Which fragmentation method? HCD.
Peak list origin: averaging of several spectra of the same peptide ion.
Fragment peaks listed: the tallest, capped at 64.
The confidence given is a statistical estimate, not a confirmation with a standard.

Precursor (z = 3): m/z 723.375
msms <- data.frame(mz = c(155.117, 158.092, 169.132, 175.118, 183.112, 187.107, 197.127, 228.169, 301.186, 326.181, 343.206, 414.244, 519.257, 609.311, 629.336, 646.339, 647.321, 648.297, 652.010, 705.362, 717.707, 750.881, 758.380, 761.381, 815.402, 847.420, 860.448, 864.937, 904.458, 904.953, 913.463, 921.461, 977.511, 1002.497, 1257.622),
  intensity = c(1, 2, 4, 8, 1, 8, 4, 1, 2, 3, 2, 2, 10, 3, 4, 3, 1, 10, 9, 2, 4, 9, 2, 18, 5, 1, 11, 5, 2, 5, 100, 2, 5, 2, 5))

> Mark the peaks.
175.118 (y1 +R); 414.244 (y4 +APA); 629.336 (y6 +NT); 758.380 (y7 +E); 1002.497 (y9 +PF); 1257.622 (y12 +PAS); 750.881 (y14++ +SR); 815.402 (y15++ +E); 864.937 (y16++ +V); 609.311 (y17+++ +P); 977.511 (y18++ +K); 652.010 (y18+++); 913.463 (b17++); 158.092 (y1-NH3); 904.458 (b17-H2O++); 187.107 (a2); 169.132 (int(PV-CO)); 197.127 (int(PV)); 228.169 (int(VK)); 904.953 (b17-H2O++ isotope)

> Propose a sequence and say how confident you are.
  DVKPVESRPASPFENTAPAR (high)